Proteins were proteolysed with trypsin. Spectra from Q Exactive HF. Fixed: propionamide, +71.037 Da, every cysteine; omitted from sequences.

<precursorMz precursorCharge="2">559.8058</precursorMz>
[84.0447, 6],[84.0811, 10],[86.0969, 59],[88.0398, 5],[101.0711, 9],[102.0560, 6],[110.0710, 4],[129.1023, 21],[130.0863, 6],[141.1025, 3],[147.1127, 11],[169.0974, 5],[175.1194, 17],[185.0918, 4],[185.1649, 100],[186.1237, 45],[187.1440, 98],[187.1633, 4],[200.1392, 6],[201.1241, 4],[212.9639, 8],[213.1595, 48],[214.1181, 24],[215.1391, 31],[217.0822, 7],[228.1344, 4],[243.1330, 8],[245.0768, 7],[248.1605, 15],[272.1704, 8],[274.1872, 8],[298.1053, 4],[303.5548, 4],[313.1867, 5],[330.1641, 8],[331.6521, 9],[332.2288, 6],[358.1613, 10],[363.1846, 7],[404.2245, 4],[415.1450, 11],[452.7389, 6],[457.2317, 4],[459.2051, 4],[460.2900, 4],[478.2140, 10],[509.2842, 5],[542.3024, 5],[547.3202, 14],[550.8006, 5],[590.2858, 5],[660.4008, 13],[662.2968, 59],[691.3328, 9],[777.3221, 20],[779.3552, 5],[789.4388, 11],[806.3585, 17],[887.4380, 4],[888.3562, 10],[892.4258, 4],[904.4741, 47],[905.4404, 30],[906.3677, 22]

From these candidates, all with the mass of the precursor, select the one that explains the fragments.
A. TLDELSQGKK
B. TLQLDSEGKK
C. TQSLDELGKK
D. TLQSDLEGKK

Option A: TLDELSQGKK.

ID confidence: secure, 99%
Fragment matches: [(84.0447, "immonium E-H2O"), (84.0811, "immonium K-NH3"), (86.0969, "immonium L/I"), (88.0398, "immonium D"), (101.0711, "immonium Q"), (102.0560, "immonium E"), (129.1023, "y1-H2O"), (130.0863, "y1-NH3"), (147.1127, "y1"), (187.1440, "a2"), (215.1391, "b2"), (330.1641, "b3"), (332.2288, "y3"), (358.1613, "internal LDE"), (452.7389, "y8++"), (459.2051, "b4"), (460.2900, "y4"), (509.2842, "y9++"), (547.3202, "y5"), (550.8006, "precursor-H2O++"), (660.4008, "y6"), (789.4388, "y7"), (887.4380, "y8-NH3"), (904.4741, "y8")]
Looks chimeric with: VLEDPSDDTK, charge 2, m/z 559.76; its peaks: b2 213.1595, y2 248.1605, y3 363.1846, b4 457.2317, y4 478.2140, y6 662.2968, y7 777.3221, y8 906.3677